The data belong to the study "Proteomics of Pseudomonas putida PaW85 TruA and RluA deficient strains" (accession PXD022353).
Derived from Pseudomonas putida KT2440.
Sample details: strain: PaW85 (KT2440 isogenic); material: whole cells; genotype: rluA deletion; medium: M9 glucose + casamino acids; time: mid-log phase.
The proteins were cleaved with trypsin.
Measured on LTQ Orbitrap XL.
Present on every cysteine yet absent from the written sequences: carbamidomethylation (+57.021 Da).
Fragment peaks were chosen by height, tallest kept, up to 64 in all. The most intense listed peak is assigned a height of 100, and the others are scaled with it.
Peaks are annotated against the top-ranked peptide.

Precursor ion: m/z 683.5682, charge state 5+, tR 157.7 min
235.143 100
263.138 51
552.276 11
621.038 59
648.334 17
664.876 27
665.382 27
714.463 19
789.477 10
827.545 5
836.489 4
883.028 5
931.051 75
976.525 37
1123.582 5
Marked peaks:
mz,ion
235.143,a2
263.138,b2
621.038,y17+++
714.463,y6
789.477,y14++
827.545,y7
931.051,y17++
Best match: VYLEAHTPLDDQGNPSVVDKHTAVINALLKR - uncertain
Measured neutral mass: 3412.805 Da